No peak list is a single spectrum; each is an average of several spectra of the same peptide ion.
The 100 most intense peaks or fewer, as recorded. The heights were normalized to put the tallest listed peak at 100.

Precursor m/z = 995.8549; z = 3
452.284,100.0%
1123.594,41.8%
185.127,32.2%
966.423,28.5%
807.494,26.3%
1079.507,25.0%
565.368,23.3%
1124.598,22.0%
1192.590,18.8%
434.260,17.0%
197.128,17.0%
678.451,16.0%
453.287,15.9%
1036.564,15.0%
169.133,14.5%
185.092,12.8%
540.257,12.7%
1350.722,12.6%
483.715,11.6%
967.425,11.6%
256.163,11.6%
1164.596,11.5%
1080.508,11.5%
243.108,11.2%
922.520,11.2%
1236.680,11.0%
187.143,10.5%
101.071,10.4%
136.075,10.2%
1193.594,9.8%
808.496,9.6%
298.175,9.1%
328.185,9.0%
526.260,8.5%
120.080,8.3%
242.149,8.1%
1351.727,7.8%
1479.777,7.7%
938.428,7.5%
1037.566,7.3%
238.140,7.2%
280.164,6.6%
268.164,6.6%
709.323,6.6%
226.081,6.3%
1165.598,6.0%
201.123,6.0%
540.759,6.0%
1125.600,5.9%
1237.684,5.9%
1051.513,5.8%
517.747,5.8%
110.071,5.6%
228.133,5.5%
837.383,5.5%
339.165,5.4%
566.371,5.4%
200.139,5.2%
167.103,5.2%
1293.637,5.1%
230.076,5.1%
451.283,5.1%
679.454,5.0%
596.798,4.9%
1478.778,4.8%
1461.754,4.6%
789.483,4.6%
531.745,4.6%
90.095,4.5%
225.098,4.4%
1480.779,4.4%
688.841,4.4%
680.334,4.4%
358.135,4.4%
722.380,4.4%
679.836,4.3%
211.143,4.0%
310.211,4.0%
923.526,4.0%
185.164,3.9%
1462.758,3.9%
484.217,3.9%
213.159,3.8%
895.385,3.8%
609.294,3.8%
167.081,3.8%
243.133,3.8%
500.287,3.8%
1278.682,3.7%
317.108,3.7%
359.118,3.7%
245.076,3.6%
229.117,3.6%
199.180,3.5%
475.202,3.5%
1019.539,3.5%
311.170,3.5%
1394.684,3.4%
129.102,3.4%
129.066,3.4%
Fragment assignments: 452.284 y4, 1123.594 y10, 185.127 y1, 966.423 b9, 807.494 y7, 1079.507 b10, 565.368 y5, 1124.598 y10 iso1, 1192.590 b11, 197.128 internal PV, 678.451 y6, 453.287 y4 iso1, 1036.564 y9, 169.133 internal PV-CO, 540.257 b10++, 1350.722 y12, 483.715 b9++, 967.425 b9 iso1, 256.163 y2, 1164.596 a11, 1080.508 b10 iso1, 243.108 b3, 922.520 y8, 1236.680 y11, 101.071 a2, 1193.594 b11 iso1, 808.496 y7 iso1, 242.149 internal LQ, 1351.727 y12 iso1, 1479.777 y13 iso1, 938.428 a9, 1037.566 y9 iso1, 268.164 internal PVA, 709.323 b7, 226.081 b3-NH3, 1165.598 a11 iso1, 201.123 internal LS, 540.759 b10++ iso1, 1125.600 y10 iso2, 1237.684 y11 iso1, 1051.513 a10, 228.133 internal NL, 837.383 b8, 566.371 y5 iso1, 200.139 internal NL-CO, 1293.637 b12, 230.076 internal ND, 679.454 y6 iso1, 596.798 b11++, 1478.778 y13, 1461.754 y13-NH3, 789.483 y7-H2O, 531.745 b10-NH3++, 225.098 b3-H2O, 1480.779 y13 iso2, 688.841 b13-H2O++, 358.135 b4, 211.143 internal LP, 310.211 internal LPV, 923.526 y8 iso1, 1462.758 y13-NH3 iso1, 484.217 b9++ iso1, 243.133 internal EL, 317.108 internal SND, 359.118 internal NDE, 245.076 internal DE, 475.202 b9-NH3++, 1019.539 y9-NH3, 1394.684 b13, 129.066 b2
Best match: AGNDANR(+10)QELLTTLQNLSNDELLPVAR(+10) (99%)
Bond coverage: 22 of 26; Source protein: Phosphoenolpyruvate carboxylase (ppc, P00864); Position in protein: 47-73; Organism: Escherichia coli

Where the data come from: Sample origin: Escherichia coli. Fragmentation mode: HCD.